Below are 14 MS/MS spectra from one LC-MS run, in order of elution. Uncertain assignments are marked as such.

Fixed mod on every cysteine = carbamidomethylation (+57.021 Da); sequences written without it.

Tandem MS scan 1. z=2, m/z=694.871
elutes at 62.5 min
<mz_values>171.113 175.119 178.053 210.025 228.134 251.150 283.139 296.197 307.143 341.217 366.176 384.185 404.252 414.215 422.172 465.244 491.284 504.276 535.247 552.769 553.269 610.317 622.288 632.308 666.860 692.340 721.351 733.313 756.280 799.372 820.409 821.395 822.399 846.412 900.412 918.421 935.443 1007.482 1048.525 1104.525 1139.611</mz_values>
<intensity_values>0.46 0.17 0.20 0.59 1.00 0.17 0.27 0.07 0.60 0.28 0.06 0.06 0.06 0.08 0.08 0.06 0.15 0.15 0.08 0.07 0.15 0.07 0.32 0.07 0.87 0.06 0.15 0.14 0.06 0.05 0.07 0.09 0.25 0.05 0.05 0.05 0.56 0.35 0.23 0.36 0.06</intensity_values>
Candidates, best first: {"INLLNSQN[+0.9840]SGISK": 0.65, "INLLNSQ[+0.9840]NSGISK": 0.15, "INLLN[+0.9840]SQNSGISK": 0.15}
The site of the modification is ambiguous.
Peak identities for the first candidate: 228.13 (b2) | 341.22 (b3) | 404.25 (y4) | 491.28 (y5) | 821.40 (y8) | 918.42 (y9-17) | 935.44 (y9) | 1048.53 (y10)

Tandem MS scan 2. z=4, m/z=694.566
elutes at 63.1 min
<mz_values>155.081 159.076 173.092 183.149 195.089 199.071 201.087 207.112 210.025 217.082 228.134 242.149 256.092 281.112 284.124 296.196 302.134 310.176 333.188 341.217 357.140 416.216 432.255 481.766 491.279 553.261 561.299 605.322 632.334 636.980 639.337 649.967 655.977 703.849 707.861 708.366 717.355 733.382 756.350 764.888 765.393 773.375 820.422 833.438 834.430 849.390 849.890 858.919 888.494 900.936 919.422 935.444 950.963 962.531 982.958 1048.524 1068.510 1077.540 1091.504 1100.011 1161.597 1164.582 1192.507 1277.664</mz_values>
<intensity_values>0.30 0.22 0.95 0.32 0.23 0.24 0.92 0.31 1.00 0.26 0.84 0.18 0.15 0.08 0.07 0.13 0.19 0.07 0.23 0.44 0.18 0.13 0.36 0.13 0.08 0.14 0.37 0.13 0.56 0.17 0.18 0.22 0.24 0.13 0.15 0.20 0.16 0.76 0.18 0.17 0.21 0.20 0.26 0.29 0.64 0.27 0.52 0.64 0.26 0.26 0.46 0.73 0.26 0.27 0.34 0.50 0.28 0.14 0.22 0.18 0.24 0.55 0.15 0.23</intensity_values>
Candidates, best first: {"AETGSESFTM[+15.9949]GMNHLSDKTTAEVTGR at M+2": 0.95}
Monoisotopic mass: 2772.2331 Da
Intensity explained: 48%
Peak identities: 159.08 (int TG) | 173.09 (a2) | 199.07 (int SE-18) | 201.09 (b2) | 217.08 (int SE) | 284.12 (b3-18) | 302.13 (b3) | 333.19 (y3) | 432.26 (y4) | 481.77 (y9^2) | 561.30 (y5) | 632.33 (y6) | 639.34 (y12^2) | 707.86 (y13^2) | 708.37 (y13^2 iso1) | 733.38 (y7) | 764.89 (y14^2) | 765.39 (y14^2 iso1) | 834.43 (y8) | 858.92 (y16^2) | 950.96 (y18-64^2) | 962.53 (y9) | 982.96 (y18^2) | 1091.50 (y20-17^2) | 1100.01 (y20^2) | 1164.58 (y11) | 1277.66 (y12)

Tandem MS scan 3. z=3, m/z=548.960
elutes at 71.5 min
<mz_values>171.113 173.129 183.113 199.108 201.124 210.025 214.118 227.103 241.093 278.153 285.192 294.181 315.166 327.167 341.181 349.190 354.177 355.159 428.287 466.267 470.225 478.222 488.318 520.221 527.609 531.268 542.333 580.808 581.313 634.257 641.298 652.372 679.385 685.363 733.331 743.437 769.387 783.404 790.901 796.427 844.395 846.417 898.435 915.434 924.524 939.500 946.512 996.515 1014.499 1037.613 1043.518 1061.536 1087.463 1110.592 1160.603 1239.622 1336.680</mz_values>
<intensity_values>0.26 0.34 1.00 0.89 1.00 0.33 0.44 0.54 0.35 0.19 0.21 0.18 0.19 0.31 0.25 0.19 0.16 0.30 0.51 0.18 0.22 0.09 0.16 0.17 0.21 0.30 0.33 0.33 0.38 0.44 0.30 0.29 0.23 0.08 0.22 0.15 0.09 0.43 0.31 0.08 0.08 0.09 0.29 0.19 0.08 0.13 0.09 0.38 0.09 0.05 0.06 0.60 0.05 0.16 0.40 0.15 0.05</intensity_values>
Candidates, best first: {"IGNSLVDN[-17.0265]GIHNPLAK": 0.35}
Peak identities: 171.11 (b2) | 201.12 (y2-17) | 315.17 (int NSL) | 354.18 (b4-18) | 355.16 (b4-17) | 428.29 (y4) | 531.27 (y10^2) | 542.33 (y5) | 580.81 (y11^2) | 581.31 (y11^2 iso1) | 679.39 (y6) | 946.51 (y9) | 1043.52 (y10-18) | 1061.54 (y10) | 1160.60 (y11)

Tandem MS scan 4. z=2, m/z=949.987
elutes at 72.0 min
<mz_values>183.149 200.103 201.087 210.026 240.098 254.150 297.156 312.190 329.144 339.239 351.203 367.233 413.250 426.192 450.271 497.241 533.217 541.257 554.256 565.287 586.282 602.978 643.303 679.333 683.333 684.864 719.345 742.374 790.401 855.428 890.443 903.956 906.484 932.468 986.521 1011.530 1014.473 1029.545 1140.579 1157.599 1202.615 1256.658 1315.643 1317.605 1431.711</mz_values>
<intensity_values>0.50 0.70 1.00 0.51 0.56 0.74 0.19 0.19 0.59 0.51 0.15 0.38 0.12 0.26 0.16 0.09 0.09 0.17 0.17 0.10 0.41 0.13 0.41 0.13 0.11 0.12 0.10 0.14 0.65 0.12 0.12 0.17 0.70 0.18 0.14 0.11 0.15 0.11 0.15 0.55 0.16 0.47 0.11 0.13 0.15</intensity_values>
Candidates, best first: {"VGPLTNDFKGQVGPAAEQA": 0.90}
Monoisotopic mass: 1897.9534 Da
Intensity explained: 56%
Cleavage: one end was not made by the enzyme
Peak identities: 200.10 (y2-18) | 201.09 (y2-17) | 254.15 (b3) | 297.16 (int GPAA) | 312.19 (int PLT) | 329.14 (y3-18) | 339.24 (a4) | 367.23 (b4) | 413.25 (int KGQV) | 450.27 (b5-18) | 586.28 (y6) | 643.30 (y7) | 679.33 (b7-18) | 742.37 (y8) | 1011.53 (b10-18) | 1029.55 (b10) | 1140.58 (b11-17) | 1157.60 (b11) | 1202.62 (y12) | 1256.66 (b12)

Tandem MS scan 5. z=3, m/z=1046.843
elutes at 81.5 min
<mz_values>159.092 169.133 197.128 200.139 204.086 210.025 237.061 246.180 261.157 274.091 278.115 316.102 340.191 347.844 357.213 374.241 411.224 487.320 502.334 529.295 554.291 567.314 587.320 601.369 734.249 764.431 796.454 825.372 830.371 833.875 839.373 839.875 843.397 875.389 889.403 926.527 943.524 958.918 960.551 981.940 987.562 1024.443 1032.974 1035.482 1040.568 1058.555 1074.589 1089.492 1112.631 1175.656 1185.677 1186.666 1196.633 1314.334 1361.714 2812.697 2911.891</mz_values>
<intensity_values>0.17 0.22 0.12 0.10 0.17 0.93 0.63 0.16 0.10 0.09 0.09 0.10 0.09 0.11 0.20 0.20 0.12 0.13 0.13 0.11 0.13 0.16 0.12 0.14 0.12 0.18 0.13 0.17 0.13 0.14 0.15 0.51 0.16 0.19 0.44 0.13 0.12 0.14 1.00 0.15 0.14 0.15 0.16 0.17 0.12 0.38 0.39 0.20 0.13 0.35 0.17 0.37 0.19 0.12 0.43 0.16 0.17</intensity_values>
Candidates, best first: {"KAESLTASDREEEACVWTNPVYNIQVK at M+1": 0.40}
Peak identities: 159.09 (W immonium) | 200.14 (b2) | 246.18 (y2) | 357.21 (y3-17) | 374.24 (y3) | 487.32 (y4) | 529.30 (b5) | 587.32 (int PVYNI) | 601.37 (y5) | 764.43 (y6) | 830.37 (b15-18^2) | 839.37 (b15^2) | 839.88 (b15^2 iso1) | 943.52 (y8-17) | 960.55 (y8) | 981.94 (b17^2) | 1074.59 (y9) | 1089.49 (b19^2) | 1175.66 (y10) | 1361.71 (y11)

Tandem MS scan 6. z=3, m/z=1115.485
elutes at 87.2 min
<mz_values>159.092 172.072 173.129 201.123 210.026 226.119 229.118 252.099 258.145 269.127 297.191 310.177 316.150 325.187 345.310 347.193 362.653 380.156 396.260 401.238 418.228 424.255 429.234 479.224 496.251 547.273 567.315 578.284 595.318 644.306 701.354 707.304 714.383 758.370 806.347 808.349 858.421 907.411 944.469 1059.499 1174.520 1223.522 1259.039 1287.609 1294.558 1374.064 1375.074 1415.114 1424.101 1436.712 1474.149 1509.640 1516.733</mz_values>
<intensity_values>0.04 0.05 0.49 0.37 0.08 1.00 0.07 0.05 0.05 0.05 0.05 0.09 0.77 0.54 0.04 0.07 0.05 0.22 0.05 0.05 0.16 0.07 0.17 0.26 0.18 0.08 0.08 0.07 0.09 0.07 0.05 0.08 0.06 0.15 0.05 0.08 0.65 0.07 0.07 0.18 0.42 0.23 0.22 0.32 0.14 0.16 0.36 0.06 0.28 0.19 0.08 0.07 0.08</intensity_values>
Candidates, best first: {"GNPQVVCAAGGMWN[+0.9840]SRFPTCEDVTCEAAEK at M+2": 0.90}
Monoisotopic mass: 3341.4210 Da
Intensity explained: 42%
Peak identities: 159.09 (W immonium) | 172.07 (b2) | 252.10 (b3-17) | 258.15 (y2-18) | 269.13 (b3) | 316.15 (int DVT) | 325.19 (int PQV) | 347.19 (y3) | 380.16 (b4-17) | 418.23 (y4) | 424.26 (int PQVV) | 479.22 (b5-17) | 496.25 (b5) | 547.27 (y5) | 578.28 (b6-17) | 595.32 (b6) | 707.30 (y6) | 808.35 (y7) | 907.41 (y8) | 1223.52 (y21^2) | 1259.04 (y22^2) | 1294.56 (y23^2) | 1415.11 (y25-18^2) | 1424.10 (y25^2) | 1509.64 (y13)

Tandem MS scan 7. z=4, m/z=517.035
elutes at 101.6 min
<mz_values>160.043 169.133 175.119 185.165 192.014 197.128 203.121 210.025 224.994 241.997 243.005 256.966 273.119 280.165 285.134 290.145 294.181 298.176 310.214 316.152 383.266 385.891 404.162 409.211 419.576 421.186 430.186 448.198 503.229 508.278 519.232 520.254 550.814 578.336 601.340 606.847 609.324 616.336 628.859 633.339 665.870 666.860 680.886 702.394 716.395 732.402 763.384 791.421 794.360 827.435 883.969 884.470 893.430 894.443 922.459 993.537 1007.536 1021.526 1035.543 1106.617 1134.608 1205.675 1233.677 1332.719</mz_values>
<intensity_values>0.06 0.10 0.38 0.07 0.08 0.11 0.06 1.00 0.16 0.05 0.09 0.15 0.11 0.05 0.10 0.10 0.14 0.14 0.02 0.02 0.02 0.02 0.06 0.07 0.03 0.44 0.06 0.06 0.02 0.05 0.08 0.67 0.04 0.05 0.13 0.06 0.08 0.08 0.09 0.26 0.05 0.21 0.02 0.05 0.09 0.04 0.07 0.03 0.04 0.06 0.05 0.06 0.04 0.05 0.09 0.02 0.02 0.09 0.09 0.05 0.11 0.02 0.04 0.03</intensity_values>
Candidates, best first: {"TPVLKFDRPFMVIVMDR at M+1": 0.99}
Monoisotopic mass: 2063.1060 Da
Intensity explained: 47%
Peak identities: 169.13 (int PV-28) | 175.12 (y1) | 197.13 (int PV) | 273.12 (y2-17) | 280.17 (b3-18) | 290.15 (y2) | 298.18 (b3) | 310.21 (int PVL) | 404.16 (y3-17) | 421.19 (y3) | 503.23 (y4-17) | 520.25 (y4) | 601.34 (b10^2) | 633.34 (y5) | 666.86 (b11^2) | 716.40 (b12^2) | 732.40 (y6) | 763.38 (y12^2) | 827.44 (y13^2) | 883.97 (y14^2) | 884.47 (y14^2 iso1) | 1332.72 (b11)

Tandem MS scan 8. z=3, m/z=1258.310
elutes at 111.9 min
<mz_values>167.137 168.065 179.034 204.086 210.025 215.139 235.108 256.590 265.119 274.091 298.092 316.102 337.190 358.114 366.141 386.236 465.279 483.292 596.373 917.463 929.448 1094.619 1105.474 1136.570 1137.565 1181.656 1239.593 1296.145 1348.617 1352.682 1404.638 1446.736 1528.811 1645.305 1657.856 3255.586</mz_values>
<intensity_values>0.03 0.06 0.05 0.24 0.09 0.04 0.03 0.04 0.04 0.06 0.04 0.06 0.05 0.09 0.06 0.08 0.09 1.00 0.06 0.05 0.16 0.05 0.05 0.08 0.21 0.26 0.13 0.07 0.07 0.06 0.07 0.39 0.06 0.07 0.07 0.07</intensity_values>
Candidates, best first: {"KSQLGQDVNDRITESADVASQ[+0.9840]YAISLQEQLPPAAK at M+1": 0.80}
Peak identities: 215.14 (int IT) | 235.11 (int YA) | 386.24 (y4) | 483.29 (y5) | 596.37 (y6) | 929.45 (b17^2) | 1094.62 (y10) | 1181.66 (y11) | 1239.59 (b23^2) | 1296.15 (b24^2) | 1528.81 (y14) | 1645.31 (b30^2) | 1657.86 (y15)

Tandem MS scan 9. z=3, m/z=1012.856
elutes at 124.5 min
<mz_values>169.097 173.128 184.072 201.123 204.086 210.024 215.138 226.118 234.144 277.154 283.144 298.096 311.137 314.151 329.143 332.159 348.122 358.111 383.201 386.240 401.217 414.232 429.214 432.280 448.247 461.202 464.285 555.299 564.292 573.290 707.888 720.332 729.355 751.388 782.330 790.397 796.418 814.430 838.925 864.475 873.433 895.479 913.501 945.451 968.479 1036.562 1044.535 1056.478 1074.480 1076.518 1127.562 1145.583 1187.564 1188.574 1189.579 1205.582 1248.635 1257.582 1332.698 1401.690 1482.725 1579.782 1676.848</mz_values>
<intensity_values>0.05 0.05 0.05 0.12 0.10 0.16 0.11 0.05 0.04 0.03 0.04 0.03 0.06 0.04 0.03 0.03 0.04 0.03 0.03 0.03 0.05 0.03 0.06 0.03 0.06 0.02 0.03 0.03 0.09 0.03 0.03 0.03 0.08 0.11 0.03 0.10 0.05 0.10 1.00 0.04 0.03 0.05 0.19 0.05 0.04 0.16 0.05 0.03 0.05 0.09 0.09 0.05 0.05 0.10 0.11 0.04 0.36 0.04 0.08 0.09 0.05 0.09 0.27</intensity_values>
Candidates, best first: {"N[+0.9840]GLKVEATVMTLTPPSFPDTALSVSTTTR at M+1": 0.90}
Monoisotopic mass: 3034.5533 Da
Intensity explained: 65%
Peak identities: 173.13 (int TV-28) | 201.12 (int TV) | 215.14 (int TL) | 314.15 (int TVM-18) | 332.16 (int TVM) | 386.24 (a4) | 414.23 (b4) | 429.21 (int PPSF) | 448.25 (b9-18^2) | 461.20 (int FPDT) | 564.29 (b11-18^2) | 573.29 (b11^2) | 751.39 (y7) | 790.40 (y15^2) | 796.42 (b8-18) | 814.43 (b8) | 838.93 (y16^2) | 864.48 (y8) | 895.48 (b9-18) | 913.50 (b9) | 1036.56 (y10) | 1044.54 (b10) | 1127.56 (b11-18) | 1145.58 (b11) | 1248.64 (y12) | 1482.73 (y14) | 1579.78 (y15) | 1676.85 (y16)

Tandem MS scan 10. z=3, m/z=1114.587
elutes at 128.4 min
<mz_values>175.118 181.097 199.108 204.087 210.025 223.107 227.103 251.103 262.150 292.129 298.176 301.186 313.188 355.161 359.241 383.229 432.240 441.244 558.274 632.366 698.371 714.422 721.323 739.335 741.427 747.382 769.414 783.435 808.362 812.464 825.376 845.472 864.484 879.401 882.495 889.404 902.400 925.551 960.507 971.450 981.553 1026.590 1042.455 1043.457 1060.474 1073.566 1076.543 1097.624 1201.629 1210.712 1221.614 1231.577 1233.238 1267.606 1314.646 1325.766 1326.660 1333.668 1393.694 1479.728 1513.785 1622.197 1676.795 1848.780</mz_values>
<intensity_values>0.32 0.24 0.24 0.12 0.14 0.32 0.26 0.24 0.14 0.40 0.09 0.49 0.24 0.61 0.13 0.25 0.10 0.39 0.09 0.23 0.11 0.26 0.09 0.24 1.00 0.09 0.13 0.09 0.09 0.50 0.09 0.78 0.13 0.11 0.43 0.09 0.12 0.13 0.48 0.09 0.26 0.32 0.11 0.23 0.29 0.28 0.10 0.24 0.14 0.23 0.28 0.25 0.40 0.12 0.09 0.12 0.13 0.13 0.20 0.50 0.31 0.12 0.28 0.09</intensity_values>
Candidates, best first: {"VPTLATDALVNGGMDGSILGMDLATLAPSKQPGK at M+3": 0.80, "VPTLATDALVN[+0.9840]GGMDGSILGMDLATLAPSKQPGK at M+2": 0.05}
Deamidation and a 13C precursor both add about 1 Da.
Peak identities for the first candidate: 298.18 (b3) | 301.19 (y3) | 313.19 (int PSK) | 383.23 (int PTLA) | 441.24 (int PSKQ) | 698.37 (b7) | 741.43 (y7) | 769.41 (b8) | 812.46 (y8) | 864.48 (b9-18) | 882.50 (b9) | 925.55 (y9) | 981.55 (b10) | 1026.59 (y10) | 1097.62 (y11) | 1210.71 (y12) | 1325.77 (y13) | 1513.79 (y15)

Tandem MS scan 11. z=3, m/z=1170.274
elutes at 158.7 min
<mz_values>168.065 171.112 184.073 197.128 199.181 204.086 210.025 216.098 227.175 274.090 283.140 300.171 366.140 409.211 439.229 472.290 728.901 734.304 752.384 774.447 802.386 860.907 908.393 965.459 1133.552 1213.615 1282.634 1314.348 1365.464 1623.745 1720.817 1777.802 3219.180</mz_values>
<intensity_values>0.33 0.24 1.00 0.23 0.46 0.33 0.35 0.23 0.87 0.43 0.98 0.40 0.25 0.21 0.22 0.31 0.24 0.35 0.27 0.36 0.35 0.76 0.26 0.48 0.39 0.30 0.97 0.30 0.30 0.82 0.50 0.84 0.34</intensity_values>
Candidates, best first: {"ILTPGQSLSVVFKVFNGPPEDGFIYYMVFSR at M+1": 0.85}
Monoisotopic mass: 3506.7948 Da
Intensity explained: 52%
Peak identities: 199.18 (a2) | 216.10 (int QS) | 227.18 (b2) | 283.14 (int PGQ) | 802.39 (y6) | 860.91 (y14^2) | 965.46 (y7) | 1133.55 (y19^2) | 1282.63 (y10) | 1623.75 (y13) | 1720.82 (y14) | 1777.80 (y15)

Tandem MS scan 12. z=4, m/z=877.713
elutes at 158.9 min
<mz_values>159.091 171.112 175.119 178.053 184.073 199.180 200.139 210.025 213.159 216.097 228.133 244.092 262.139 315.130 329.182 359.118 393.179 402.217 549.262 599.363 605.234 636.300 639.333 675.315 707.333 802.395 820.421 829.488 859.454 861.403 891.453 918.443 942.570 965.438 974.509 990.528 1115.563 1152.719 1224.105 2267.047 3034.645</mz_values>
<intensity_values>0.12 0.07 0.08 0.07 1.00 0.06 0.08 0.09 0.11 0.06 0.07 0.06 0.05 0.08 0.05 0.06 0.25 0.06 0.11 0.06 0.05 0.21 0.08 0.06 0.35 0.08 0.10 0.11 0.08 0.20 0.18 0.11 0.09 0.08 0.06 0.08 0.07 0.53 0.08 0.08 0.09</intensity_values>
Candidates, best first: {"VITAVGNTIKDILEVNEDLSSFSAVALASGVMDK at M+1": 0.75, "VITAVGN[+0.9840]TIKDILEVNEDLSSFSAVALASGVMDK": 0.10}
Deamidation and a 13C precursor both add about 1 Da.
Peak identities for the first candidate: 213.16 (b2) | 216.10 (int ASG) | 228.13 (int AVG) | 262.14 (y2) | 329.18 (int NTI) | 359.12 (int NED) | 393.18 (y3) | 549.26 (y5) | 636.30 (y6) | 639.33 (y13-18^2) | 707.33 (y7) | 820.42 (y8) | 891.45 (y9) | 990.53 (y10)

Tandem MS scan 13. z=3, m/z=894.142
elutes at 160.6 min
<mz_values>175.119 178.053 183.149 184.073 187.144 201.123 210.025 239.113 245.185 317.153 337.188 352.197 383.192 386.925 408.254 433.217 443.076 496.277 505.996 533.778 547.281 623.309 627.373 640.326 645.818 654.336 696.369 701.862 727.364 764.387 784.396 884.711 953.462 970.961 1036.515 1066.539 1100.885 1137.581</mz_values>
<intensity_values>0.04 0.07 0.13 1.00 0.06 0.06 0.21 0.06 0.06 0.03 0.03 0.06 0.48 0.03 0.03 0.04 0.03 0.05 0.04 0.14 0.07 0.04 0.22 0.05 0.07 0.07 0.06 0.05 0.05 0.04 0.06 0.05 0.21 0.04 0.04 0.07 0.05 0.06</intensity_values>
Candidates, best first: {"THISVTGEQLASTIEAAISGSPLGDLL": 0.90}
Monoisotopic mass: 2679.3967 Da
Intensity explained: 41%
Cleavage: one end was not made by the enzyme
Peak identities: 239.11 (b2) | 245.19 (y2) | 352.20 (b3) | 383.19 (int PLGD) | 496.28 (int PLGDL) | 533.78 (b10^2) | 627.37 (y6) | 654.34 (b13-18^2) | 696.37 (b7) | 784.40 (b15^2) | 953.46 (b9) | 1066.54 (b10) | 1137.58 (b11)

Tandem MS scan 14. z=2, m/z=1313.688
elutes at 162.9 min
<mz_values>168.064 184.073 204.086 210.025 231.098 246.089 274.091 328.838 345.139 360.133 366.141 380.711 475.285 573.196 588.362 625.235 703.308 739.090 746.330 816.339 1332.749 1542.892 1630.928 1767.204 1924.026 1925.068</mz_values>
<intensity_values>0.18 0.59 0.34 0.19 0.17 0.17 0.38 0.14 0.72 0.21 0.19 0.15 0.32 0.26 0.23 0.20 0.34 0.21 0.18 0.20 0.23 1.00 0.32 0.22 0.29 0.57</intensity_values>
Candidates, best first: {"TENMNIFFSPLGIATSLAMLSLGAK": 0.90}
Monoisotopic mass: 2625.3546 Da
Intensity explained: 49%
Cleavage: one end was not made by the enzyme
Peak identities: 231.10 (b2) | 246.09 (int NM) | 345.14 (b3) | 360.13 (int NMN) | 475.29 (y5) | 573.20 (b5-17) | 588.36 (y6) | 703.31 (b6) | 1332.75 (y14) | 1542.89 (y16) | 1924.03 (y19)

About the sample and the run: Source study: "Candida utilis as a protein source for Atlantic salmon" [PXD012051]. The material is from Salmo salar. Sample conditions: material: blood plasma. The protein sample was treated with trypsin for digestion. The spectra were recorded on Q Exactive.